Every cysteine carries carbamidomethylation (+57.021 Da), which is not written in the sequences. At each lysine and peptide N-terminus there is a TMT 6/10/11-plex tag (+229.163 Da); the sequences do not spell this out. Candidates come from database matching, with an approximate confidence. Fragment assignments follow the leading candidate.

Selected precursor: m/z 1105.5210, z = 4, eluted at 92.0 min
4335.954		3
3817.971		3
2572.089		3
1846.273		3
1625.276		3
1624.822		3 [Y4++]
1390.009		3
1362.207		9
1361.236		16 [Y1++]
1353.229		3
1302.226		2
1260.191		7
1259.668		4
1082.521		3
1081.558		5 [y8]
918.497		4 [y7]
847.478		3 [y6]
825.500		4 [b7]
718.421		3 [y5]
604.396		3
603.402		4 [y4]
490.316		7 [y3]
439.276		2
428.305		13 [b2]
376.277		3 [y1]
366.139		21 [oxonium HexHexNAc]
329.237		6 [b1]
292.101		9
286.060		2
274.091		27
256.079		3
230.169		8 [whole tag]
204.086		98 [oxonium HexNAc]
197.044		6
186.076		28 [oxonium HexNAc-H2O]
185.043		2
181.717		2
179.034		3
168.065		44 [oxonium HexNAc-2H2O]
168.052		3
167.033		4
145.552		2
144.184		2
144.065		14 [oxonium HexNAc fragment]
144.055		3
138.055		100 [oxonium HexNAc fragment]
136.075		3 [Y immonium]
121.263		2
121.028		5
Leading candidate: VVPGSGVLNGTQVYAEDLGGK carrying about 1899 Da of N-glycan of unsettled composition, taking the precursor as the M+2 isotope peak (fairly high)
Measured neutral mass: 4418.055 Da

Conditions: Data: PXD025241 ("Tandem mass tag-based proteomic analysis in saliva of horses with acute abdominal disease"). The sample was obtained from Equus caballus. The study asks how the salivary proteome of horses changes with acute abdominal disease, to find possible biomarkers. Saliva from diseased horses and healthy horses was labelled with TMT 6-plex and run in multiplexed sets, each containing a pooled internal standard. The sample: material: saliva; mixed conditions: acute abdominal disease and healthy horses with pooled internal standard. Peptides were generated by digestion with trypsin. The data come from Q Exactive Plus.